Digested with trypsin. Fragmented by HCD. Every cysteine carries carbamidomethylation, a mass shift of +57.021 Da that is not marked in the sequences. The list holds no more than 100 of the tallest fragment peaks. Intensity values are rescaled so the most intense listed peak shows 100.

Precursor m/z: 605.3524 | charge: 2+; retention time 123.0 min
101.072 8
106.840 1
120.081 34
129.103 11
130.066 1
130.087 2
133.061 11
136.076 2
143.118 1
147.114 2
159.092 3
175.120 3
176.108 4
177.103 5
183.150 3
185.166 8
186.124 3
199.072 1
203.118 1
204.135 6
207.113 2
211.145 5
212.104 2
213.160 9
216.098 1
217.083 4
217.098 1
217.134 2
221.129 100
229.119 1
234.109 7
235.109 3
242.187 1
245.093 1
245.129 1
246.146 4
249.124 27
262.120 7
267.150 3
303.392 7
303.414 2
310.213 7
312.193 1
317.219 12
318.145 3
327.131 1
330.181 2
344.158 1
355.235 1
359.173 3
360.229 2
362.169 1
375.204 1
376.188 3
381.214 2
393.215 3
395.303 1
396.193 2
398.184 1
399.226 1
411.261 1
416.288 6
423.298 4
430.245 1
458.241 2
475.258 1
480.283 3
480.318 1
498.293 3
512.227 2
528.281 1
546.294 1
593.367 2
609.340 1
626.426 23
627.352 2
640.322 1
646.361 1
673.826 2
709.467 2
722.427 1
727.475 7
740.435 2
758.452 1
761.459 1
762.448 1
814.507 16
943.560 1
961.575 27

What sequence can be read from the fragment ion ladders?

At charge 2+, a precursor m/z of 605.3524 gives a neutral mass of 1208.690 Da.

y series, C-terminal end first, starting from the mass of water plus a proton (19.018):
y1 147.114: +128.096 = K
y2 204.135: +57.021 = G
y3 317.219: +113.084 = L/I
y4 416.288: +99.069 = V
y6 626.426: +210.138 = a gap consistent with L/I + P
y7 727.475: +101.049 = T
y8 814.507: +87.032 = S
y9 961.575: +147.068 = F
Last y ion to MH+: 248.12 = a gap consistent with F + T

The b ladder begins at 1.007 (a proton) and is read from the N-terminus:
b2 249.124: +248.117 = a gap consistent with F + T
b3 396.193: +147.069 = F

What the steps support is [248.117 Da]FST[210.138 Da]VLGK; they leave the rest open. L is written for L/I.

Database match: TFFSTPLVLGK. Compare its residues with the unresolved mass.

TF weighs 248.116, for the gap of 248.117.
PL weighs 210.137, for the gap of 210.138.
Peptide mass: 1208.681 Da (calculated).

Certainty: 0.99
Peak identities: 120.08: immonium F, 129.10: y1-H2O, 130.09: y1-NH3, 147.11: y1, 183.15: int. PL-CO, 185.17: int. LV-CO, 186.12: y2-H2O, 204.14: y2, 207.11: int. FS-CO, 211.15: int. PL, 213.16: int. LV, 217.10: int. FS-H2O, 221.13: a2, 235.11: int. FS, 249.12: b2, 310.21: int. PLV, 312.19: int. TPL, 317.22: y3, 355.24: y7-H2O++, 396.19: b3, 399.23: int. STPL, 411.26: int. TPLV, 416.29: y4, 423.30: int. PLVL, 480.32: int. PLVLG, 626.43: y6, 709.47: y7-H2O, 727.48: y7, 814.51: y8, 943.56: y9-H2O, 961.58: y9